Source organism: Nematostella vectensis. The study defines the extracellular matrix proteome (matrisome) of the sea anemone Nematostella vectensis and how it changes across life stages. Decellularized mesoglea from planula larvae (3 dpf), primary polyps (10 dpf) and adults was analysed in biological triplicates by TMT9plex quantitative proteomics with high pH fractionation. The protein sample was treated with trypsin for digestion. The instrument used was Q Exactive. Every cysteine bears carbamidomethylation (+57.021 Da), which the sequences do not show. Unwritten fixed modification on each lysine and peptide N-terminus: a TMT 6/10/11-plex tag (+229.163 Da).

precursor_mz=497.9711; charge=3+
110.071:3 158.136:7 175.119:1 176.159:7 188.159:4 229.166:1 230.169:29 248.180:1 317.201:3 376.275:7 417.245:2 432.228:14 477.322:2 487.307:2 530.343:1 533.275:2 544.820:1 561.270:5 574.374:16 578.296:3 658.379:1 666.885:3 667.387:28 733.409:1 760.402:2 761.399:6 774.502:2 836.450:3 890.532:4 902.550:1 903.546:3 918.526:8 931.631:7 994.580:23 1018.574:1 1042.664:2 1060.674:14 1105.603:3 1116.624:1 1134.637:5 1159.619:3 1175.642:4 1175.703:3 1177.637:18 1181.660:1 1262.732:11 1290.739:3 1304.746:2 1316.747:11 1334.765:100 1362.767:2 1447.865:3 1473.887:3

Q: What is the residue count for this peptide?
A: Its length is 7 residues.

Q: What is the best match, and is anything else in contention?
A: SDEKPTK
Assignment confidence: 99%

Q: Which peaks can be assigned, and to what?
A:
ion	m/z
y1	376.275
y2	477.322
y3	574.374
y4	931.631
y5	1060.674
y6	1175.703
b1	317.201
b2	432.228
b3	561.270
b4	918.526
b6	1116.624
y5-H2O	1042.664
a3	533.275
a4	890.532
cleaved tag	230.169

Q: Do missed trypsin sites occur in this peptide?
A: No missed cleavages.

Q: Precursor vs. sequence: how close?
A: The error is +0.1 ppm, given a calculated m/z of 497.9710.